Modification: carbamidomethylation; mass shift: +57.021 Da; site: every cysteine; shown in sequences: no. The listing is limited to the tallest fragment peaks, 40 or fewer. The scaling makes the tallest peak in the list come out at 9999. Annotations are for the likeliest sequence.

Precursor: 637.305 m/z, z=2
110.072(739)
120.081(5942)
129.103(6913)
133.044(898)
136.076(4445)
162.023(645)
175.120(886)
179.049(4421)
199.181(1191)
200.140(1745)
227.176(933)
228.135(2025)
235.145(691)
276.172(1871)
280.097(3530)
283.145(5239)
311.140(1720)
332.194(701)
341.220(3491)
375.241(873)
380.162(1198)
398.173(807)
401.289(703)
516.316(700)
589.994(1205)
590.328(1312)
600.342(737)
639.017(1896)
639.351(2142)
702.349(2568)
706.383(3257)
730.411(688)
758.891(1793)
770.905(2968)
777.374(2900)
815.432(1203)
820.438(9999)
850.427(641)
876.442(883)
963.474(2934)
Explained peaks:
120.081	immonium F
129.103	y1-H2O
136.076	immonium Y
200.140	y2-H2O
228.135	int(VGA)
283.145	a2
311.140	b2
332.194	y3
380.162	b3-H2O
398.173	b3
777.374	y7
876.442	y8
963.474	y9
Top hit: FYSVGAMWNAK
Probability: 0.85
Calculated monoisotopic mass: 1272.5961 Da
Intensity explained: 42%
Backbone bonds with an ion: 4 of 10
Observed mass: 1272.595 Da
Cleavage: one end was not made by the enzyme
Residues the ladder does not order: F1-Y2, G5-W8, N9-K11

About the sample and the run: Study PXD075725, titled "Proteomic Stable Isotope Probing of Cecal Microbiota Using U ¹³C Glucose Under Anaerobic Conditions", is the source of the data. Recorded for this sample: organism: mouse cecal microbiota; treatment: 100% U-13C glucose labelling; medium: deoxygenated M9 medium with 0.3 g/L sodium thioglycolate; setting: anaerobic incubation. Digestion enzyme: trypsin. MS2 spectra: HCD, acquired on Orbitrap Fusion Lumos.